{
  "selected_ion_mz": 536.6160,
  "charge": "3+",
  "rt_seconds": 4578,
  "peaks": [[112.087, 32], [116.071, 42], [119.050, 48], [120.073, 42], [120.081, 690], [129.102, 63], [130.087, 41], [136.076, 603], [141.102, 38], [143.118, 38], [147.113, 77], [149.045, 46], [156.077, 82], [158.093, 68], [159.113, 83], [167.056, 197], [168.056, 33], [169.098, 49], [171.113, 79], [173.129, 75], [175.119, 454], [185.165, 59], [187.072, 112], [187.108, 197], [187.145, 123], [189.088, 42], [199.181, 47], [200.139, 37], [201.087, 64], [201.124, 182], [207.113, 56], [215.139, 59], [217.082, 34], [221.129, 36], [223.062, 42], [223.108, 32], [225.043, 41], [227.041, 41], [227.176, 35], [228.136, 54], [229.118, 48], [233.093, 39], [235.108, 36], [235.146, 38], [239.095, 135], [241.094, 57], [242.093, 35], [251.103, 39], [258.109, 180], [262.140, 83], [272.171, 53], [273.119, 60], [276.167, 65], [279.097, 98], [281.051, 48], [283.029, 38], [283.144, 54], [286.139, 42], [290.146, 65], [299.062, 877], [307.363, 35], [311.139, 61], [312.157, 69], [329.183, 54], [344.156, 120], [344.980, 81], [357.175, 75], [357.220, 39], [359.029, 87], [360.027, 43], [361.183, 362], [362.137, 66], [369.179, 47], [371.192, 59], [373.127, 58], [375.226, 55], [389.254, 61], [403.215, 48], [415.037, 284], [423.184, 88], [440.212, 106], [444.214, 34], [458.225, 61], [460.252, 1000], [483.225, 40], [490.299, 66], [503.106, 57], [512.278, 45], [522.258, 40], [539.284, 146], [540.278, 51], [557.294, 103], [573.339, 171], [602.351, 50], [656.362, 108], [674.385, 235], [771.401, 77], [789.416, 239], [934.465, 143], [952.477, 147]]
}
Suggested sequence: VSLGEAVYDTIVADR - near certain, 99%
PTMs: none; Molecular formula: C70H114N18O25; Theoretical neutral mass: 1606.8203 Da; Error: +3.7 ppm; Bonds covered: 11 of 14; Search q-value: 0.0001; Stretches of unproven order: V1-S2, L3-G4, E5-A6
Labelled peaks: 112.087 is R-NH3 immonium | 136.076 is Y immonium | 143.118 is int LG-CO | 158.093 is y1-NH3 | 159.113 is a2 | 169.098 is b2-H2O | 171.113 is int LG | 173.129 is int SL-CO | 175.119 is y1 | 187.072 is int GE | 187.108 is b2 | 187.145 is int TI-CO | 189.088 is int DT-CO | 201.087 is int EA | 201.124 is int SL | 215.139 is int TI | 217.082 is int DT | 251.103 is int YD-CO | 258.109 is int GEA | 273.119 is y2-NH3 | 279.097 is int YD | 286.139 is int VAD | 290.146 is y2 | 329.183 is y6-NH3++ | 344.156 is y3-NH3 | 357.175 is int GEAV | 357.220 is b4 | 361.183 is y3 | 371.192 is int LGEA | 460.252 is y4 | 539.284 is b6-H2O | 557.294 is b6 | 573.339 is y5 | 656.362 is b7 | 674.385 is y6 | 771.401 is y7-H2O | 789.416 is y7 | 934.465 is b9 | 952.477 is y8

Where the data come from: Digestion of the proteins employed trypsin. Fragmentation mode: HCD.